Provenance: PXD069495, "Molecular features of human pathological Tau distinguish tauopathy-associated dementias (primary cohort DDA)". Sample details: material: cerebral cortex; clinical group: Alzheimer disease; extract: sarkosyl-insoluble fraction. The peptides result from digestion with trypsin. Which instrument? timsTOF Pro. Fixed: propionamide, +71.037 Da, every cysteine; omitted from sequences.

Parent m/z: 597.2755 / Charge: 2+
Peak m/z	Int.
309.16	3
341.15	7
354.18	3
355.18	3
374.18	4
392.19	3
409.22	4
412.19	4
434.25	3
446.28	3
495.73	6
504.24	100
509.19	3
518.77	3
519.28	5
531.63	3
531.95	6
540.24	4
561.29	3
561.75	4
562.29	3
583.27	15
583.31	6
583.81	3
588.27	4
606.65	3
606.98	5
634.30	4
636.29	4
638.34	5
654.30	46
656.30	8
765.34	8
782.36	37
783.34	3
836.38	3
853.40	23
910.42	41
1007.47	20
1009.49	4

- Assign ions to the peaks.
  341.15 is b(4) | 354.18 is PGAQ internal | 392.19 is y(3)-NH3 | 409.22 is y(3) | 412.19 is b(5) | 495.73 is y(9)-NH3 2+ | 504.24 is y(9) 2+ | 540.24 is b(6) | 561.75 is y(10) 2+ | 583.27 is y(4) | 588.27 is prec-H2O 2+ | 636.29 is y(5)-H2O | 654.30 is y(5) | 765.34 is y(6)-NH3 | 782.36 is y(6) | 836.38 is y(7)-NH3 | 853.40 is y(7) | 910.42 is y(8) | 1007.47 is y(9)

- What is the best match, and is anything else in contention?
  ADPGAQACFSR
Estimated confidence: confident, 99%

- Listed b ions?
  b4, b5 and b6.